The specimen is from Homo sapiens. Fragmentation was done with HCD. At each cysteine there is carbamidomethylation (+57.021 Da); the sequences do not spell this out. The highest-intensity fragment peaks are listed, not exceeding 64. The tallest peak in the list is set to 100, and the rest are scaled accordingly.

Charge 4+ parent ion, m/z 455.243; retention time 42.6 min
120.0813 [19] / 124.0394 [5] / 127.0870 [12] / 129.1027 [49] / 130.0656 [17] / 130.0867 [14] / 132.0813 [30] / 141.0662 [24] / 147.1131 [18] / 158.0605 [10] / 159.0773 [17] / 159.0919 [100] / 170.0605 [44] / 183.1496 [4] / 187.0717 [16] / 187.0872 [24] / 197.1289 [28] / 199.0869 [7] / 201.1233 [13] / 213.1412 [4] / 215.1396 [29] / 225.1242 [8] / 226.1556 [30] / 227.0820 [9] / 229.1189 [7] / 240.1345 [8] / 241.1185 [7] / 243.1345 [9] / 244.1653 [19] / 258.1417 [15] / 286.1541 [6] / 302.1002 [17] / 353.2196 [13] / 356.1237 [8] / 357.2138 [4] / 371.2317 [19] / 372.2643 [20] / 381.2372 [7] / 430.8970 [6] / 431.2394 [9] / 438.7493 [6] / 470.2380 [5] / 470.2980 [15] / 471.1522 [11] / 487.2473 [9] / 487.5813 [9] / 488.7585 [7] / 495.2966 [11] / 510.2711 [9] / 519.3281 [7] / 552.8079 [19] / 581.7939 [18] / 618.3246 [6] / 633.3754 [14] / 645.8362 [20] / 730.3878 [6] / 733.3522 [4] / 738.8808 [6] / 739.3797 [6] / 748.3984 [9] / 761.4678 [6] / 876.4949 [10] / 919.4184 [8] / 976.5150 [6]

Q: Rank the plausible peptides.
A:
1. KELVWGEDLDKNFPK (prob. 0.99)

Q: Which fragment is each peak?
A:
- 159.0919: imm W
- 129.1027: y1-18
- 226.1556: y2-18
- 120.0813: imm F
- 371.2317: b3
- 244.1653: y2
- 581.7939: y10(2+)
- 147.1131: y1
- 302.1002: int GED
- 258.1417: b2
- 470.2980: b4
- 130.0867: y1-17
- 633.3754: y5
- 353.2196: b3-18
- 431.2394: y7(2+)
- 748.3984: y6
- 240.1345: b2-18
- 488.7585: y8(2+)
- 241.1185: b2-17
- 976.5150: y8
- 730.3878: y6-18
- 470.2380: b8-18(2+)
- 357.2138: int LDK